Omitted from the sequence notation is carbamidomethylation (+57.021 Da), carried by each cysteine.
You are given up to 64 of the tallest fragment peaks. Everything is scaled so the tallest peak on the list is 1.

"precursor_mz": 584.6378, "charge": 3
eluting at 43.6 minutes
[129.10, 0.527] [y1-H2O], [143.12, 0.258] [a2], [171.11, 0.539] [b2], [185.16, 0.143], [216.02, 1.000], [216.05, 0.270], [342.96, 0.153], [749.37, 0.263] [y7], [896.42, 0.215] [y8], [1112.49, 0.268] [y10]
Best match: VAIVEKSEFGGTCLNK
Certainty: fairly confident
Modifications: only the fixed ones
Elemental formula: C76H126N20O25S
Monoisotopic mass: 1750.8924 Da
Precursor error: -0.5 ppm
Matched intensity: 57%
Bonds covered: 4 of 15
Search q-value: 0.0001

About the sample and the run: Sample: Streptococcus mutans serotype C. Experimental condition: material: cytoplasmic membrane; medium: Terleckyj defined medium; genotype: sfp deletion. The sample was digested using trypsin. Tandem mass spectra were obtained on Q Exactive HF.